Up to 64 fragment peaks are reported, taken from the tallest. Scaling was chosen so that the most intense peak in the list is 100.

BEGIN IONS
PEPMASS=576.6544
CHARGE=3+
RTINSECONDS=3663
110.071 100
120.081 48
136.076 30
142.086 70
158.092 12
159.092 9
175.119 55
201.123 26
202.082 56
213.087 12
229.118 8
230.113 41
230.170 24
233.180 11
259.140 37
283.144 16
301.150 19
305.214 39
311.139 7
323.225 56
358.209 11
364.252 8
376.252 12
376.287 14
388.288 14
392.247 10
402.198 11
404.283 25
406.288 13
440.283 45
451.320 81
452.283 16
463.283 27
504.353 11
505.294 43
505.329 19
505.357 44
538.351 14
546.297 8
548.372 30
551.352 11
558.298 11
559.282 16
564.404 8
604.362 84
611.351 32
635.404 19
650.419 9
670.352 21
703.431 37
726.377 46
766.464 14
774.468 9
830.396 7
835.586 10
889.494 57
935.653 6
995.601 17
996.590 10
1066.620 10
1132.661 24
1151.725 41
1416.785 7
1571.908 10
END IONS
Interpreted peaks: 604.362 b3 | 451.320 y1 | 889.494 b6 | 726.377 y3 | 505.294 b2 | 305.214 intact tag | 703.431 b4 | 611.351 y2 | 376.252 b1 | 774.468 b5
Proposed sequence: [TMTpro]-AEVVADIDC[Carbamidomethyl]K[TMTpro]
Reliability: 99%
Chemical formula: C62[13C]14H128N14[15N]4O24S
Calculated mass: 1726.9421 Da
Matched intensity: 27%
Backbone bonds with an ion: 9 of 9
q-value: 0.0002
Source protein: Oxysterol-binding protein-related protein 1 (Osbpl1a, Q8K4M9)
Residues: 31-40
Measured neutral mass: 1726.941 Da

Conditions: The sample under study is from Rattus norvegicus. Enzyme: trypsin. Source instrument: Q Exactive HF.